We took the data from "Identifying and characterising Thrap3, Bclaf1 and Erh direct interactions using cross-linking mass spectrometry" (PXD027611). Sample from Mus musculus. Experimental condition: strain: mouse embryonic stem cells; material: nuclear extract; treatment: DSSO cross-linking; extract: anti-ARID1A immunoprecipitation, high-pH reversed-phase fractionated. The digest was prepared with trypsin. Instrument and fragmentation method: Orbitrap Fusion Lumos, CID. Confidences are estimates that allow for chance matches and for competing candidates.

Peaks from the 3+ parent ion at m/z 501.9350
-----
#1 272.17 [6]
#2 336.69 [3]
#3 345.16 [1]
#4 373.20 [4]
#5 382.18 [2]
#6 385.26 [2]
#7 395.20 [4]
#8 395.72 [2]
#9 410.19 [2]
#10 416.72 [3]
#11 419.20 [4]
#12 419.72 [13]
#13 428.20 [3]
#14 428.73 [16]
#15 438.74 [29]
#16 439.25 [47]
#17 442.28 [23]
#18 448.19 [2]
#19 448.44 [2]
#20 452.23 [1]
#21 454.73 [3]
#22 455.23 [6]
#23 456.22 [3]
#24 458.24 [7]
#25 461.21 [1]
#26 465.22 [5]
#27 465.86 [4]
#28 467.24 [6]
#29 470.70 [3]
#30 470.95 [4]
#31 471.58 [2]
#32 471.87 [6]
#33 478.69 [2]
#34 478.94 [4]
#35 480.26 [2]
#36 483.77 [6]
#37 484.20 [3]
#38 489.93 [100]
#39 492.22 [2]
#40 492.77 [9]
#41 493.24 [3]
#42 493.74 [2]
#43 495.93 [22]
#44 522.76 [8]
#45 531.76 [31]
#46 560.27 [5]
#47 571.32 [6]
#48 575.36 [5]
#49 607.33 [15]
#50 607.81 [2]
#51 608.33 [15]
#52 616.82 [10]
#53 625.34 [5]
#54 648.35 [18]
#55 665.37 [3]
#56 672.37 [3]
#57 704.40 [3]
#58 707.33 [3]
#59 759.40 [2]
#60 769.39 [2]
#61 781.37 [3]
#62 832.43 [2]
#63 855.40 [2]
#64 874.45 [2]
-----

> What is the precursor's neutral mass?
It is 1502.783 Da, since (m/z − 1.00728) × 3 gives that value.

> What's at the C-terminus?
Arginine [R].

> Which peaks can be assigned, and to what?
- 272.17: y2
- 336.69: y6^2+
- 373.20: b8^2+
- 385.26: y3
- 416.72: b9^2+
- 419.72: y8-H2O^2+
- 428.73: y8^2+
- 442.28: y4
- 458.24: b10-H2O^2+
- 467.24: b10^2+
- 480.26: b5
- 495.93: p-H2O^3+
- 522.76: b11-H2O^2+
- 531.76: b11^2+
- 560.27: b12^2+
- 571.32: y5
- 607.81: b13-H2O^2+
- 616.82: b13^2+
- 648.35: b7
- 672.37: y6
- 759.40: y7
- 832.43: b9

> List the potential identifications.
LSHAAPAPSTEGLPR (99%)

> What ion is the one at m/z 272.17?
m/z 272.17 = y2; the last 2 residues (PR), charge 1+.

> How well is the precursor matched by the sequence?
Referenced to the computed m/z of 501.9353, the error is -0.6 ppm.

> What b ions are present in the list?
b5, b7, b8, b9, b10, b11, b12 and b13.